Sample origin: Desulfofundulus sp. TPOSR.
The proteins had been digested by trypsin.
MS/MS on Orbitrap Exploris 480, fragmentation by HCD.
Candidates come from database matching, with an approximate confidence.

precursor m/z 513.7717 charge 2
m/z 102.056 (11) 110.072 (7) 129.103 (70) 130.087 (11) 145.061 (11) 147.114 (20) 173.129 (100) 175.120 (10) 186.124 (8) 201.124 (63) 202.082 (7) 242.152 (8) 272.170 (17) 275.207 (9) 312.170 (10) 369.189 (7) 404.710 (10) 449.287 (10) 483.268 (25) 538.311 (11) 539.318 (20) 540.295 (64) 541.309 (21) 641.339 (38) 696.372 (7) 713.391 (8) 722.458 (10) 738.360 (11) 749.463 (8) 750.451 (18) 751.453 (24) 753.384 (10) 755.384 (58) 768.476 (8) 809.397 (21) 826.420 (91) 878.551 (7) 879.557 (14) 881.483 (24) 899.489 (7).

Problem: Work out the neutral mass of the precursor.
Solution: 1025.529 Da. Working: subtract the proton mass 1.00728 from the m/z, then multiply by 2.

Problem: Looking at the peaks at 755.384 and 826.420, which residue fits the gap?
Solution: The residue mass of alanine (A) is 71.037, which matches the gap of 71.036.

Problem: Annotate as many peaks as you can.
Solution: [(175.120, "y1"), (272.170, "y2"), (483.268, "y4"), (540.295, "y5"), (641.339, "y6"), (755.384, "y7"), (826.420, "y8"), (201.124, "b2"), (369.189, "y3-NH3"), (312.170, "y6-H2O²⁺"), (738.360, "y7-NH3"), (809.397, "y8-NH3"), (404.710, "y8-H2O²⁺"), (173.129, "a2")]

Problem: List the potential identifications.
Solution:
* SLANTGPNPR - very high, 99%